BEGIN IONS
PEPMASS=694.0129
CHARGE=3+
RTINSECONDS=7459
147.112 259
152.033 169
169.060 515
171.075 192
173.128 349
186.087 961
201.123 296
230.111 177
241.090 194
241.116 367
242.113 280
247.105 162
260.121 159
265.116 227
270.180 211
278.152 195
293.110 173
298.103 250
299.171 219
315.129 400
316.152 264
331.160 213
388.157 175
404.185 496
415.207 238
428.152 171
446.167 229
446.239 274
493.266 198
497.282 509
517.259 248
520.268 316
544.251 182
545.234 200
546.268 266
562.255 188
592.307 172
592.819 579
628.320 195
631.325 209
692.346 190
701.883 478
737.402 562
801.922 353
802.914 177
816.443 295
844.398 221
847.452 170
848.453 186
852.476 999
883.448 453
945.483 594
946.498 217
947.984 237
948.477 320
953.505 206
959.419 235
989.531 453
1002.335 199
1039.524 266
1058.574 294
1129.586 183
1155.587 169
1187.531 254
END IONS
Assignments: y_1 at 147.112; b_2-NH3 at 169.060; b_2 at 186.087; y_2 at 278.152; b_3-NH3 at 298.103; b_3 at 315.129; y_3 at 415.207; y_13++ at 701.883; y_14++ at 737.402; y_15++ at 801.922; y_7 at 852.476; y_16++ at 883.448; y_8 at 989.531
Proposed sequence: GQEYEAGGSVIHPLNLHMK - confident, 99%
Elemental formula: C91H142N26O28S
Theoretical neutral mass: 2079.0208 Da
Precursor mass error: -1.9 ppm
Bonds covered: 10 of 18
From protein: Prenylcysteine oxidase 1 (PCYOX1, Q9UHG3)

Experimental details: Sample: Homo sapiens. The sample: strain: K562; treatment: none (nuclear proteome); extract: nuclear extract, FASP digest; method: label-free, SAX fractionation; fraction: SAX pH 8. Fragmentation was done with HCD.